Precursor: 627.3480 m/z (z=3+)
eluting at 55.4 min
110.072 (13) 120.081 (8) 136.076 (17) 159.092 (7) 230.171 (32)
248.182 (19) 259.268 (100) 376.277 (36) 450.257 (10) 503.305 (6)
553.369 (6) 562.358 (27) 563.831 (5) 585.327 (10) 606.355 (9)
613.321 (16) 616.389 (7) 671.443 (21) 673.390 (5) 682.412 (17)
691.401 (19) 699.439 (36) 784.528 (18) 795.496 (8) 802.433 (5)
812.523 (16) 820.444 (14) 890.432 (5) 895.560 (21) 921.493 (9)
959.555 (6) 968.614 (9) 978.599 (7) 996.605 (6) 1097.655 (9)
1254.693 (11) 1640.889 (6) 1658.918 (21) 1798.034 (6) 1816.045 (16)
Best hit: [TMT6plex]-RLAELM[Oxidation]TEEWK[TMT6plex] - firm, 99%
Precursor mass error: -3.1 ppm | Backbone bonds with an ion: 7 of 10
Identified fragments: 159.09 W immonium; 230.17 intact tag; 376.28 y1; 553.37 b3-NH3; 562.36 y2; 671.44 a4; 673.39 y3-H2O; 682.41 b4-NH3; 691.40 y3; 699.44 b4; 784.53 a5; 795.50 b5-NH3; 802.43 y4-H2O; 812.52 b5; 820.44 y4; 895.56 b6-CH4SO; 921.49 y5; 959.56 b6; 996.61 b7-CH4SO; 1254.69 b9-CH4SO

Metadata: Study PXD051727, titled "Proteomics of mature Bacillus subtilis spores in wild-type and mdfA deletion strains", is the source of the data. Organism: Bacillus subtilis PY79. Recorded for this sample: strain: PY79; material: mature spores; extract: high pH reversed-phase peptide fraction; fraction: 4. Enzymatic digestion was performed using trypsin. The instrument used was Orbitrap Fusion.